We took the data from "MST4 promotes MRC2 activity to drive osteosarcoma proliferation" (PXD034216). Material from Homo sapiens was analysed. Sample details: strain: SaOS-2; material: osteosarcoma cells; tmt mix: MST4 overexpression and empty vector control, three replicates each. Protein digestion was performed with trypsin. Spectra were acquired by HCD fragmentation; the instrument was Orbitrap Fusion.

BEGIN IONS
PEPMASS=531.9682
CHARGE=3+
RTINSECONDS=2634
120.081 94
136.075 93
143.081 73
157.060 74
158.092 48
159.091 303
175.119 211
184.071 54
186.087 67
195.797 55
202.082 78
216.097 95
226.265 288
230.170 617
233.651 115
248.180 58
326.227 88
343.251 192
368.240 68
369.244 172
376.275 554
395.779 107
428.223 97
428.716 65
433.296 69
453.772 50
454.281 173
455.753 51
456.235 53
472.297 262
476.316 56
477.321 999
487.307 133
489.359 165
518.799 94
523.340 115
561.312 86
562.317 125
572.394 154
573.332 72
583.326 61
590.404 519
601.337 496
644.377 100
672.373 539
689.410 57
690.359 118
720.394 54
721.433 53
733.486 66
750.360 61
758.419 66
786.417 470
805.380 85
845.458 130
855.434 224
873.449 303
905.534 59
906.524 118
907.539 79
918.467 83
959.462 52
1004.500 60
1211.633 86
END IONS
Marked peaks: 376.28 y1 +K[TMT6plex] | 477.32 y2 +T | 590.40 y3 +L | 343.25 b1 +[TMT6plex]-L | 472.30 b2 +E | 601.34 b3 +E | 672.37 b4 +A | 786.42 b5 +N | 873.45 b6 +S | 572.39 y3-H2O | 454.28 b2-H2O | 583.33 b3-H2O | 855.43 b6-H2O | 644.38 a4 | 758.42 a5 | 845.46 a6 | 158.09 int. AN-CO | 184.07 int. NS-H2O | 186.09 int. AN | 202.08 int. NS | 230.17 whole tag
Candidate: [TMT6plex]-LEEANSMLTK[TMT6plex]
Est. probability: 0.99
Modified residues: a TMT 6/10/11-plex tag on the N-terminus and a TMT 6/10/11-plex tag on K10 | Calculated monoisotopic mass: 1592.8849 Da | Cleavages seen: 9 of 9 | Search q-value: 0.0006 | From protein: Rho-associated protein kinase 1 (ROCK1, Q13464) | Position in protein: 941-950 | Protein's organism: Homo sapiens | Precursor neutral mass: 1592.883 Da